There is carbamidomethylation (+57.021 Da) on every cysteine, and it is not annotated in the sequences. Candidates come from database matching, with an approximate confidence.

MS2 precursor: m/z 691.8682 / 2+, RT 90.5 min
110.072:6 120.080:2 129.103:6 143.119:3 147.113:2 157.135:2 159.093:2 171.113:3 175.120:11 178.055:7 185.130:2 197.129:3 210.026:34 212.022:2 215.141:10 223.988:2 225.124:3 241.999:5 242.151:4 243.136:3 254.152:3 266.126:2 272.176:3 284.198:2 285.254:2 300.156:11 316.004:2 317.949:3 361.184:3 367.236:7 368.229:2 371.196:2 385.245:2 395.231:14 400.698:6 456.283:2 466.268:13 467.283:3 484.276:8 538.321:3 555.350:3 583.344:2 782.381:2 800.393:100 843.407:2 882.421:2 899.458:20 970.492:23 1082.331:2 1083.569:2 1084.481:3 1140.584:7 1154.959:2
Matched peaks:
175.120 y1 +R
361.184 y3 +AD
800.393 y8
400.698 y8 2+
899.458 y9 +V
970.492 y10 +A
1083.569 y11 +L
1140.584 y12 +G
243.136 b2 +EL
300.156 b3 +G
484.276 b5 +LA
583.344 b6 +V
782.381 y8-H2O
882.421 y9-NH3
225.124 b2-H2O
395.231 b4-H2O
466.268 b5-H2O
215.141 a2
456.283 a5
555.350 a6
143.119 int LG-CO
157.135 int LA-CO
171.113 int LG
185.130 int LA
197.129 int VP
242.151 int GLA
284.198 int LGL
Top hit: ELGLAVPAGVDADR
Match probability: 0.99
Modified residues: none; Theoretical neutral mass: 1381.7201 Da; Mass error: +1.2 ppm; Share of listed intensity explained: 70%; Cleavages seen: 7 of 13

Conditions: Proteolysis: trypsin. Acquisition was done on Q Exactive.